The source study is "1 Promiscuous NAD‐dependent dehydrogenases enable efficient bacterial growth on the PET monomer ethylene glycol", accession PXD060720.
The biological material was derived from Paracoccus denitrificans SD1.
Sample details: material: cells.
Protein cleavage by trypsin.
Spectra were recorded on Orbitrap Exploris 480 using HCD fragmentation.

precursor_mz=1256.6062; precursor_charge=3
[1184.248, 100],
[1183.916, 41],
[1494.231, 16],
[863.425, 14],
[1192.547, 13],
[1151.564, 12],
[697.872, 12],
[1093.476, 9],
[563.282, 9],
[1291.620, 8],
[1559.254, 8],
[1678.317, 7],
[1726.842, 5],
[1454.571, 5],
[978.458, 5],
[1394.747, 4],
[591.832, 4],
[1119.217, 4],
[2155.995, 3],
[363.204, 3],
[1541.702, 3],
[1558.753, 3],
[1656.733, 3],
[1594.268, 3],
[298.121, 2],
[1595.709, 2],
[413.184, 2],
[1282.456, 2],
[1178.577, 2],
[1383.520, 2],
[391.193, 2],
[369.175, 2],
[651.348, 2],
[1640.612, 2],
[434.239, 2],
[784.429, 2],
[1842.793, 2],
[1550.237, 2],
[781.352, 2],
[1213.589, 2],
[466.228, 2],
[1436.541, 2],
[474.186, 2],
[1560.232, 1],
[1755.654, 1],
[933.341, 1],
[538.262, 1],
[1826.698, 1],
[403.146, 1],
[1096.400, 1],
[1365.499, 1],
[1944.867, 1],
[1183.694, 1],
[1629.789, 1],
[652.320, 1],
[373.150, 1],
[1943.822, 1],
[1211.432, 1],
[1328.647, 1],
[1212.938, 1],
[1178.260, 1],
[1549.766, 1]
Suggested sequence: MSPPPAAEPSFTEATAYVWQPDPDRLEPVAEVNR
Est. probability: 90%
Not ruled out: none
Modified residues: none
Elemental formula: C168H251N43O54S
Monoisotopic mass: 3766.7937 Da
Mass error: +0.8 ppm
Intensity explained: 64%
Bond coverage: 11 of 33
Source protein: Uncharacterized protein (Pden_0910, A1B0H7)
Location: 16-49
Organism: Paracoccus denitrificans
Peak assignments:
mz,ion
784.429,y7
591.832,y10²⁺
1394.747,y12
697.872,y12²⁺
1328.647,y23²⁺
1494.231,y26²⁺
1558.753,y27²⁺
1594.268,y28²⁺
1629.789,y29²⁺
1678.317,y30²⁺
1726.842,y31²⁺
1151.564,y31³⁺
1183.916,y32³⁺
413.184,b4
652.320,b7
781.352,b8
1550.237,y27-NH3²⁺
298.121,b3-H2O
1184.248,y32³⁺ 13C
1559.254,y27²⁺ 13C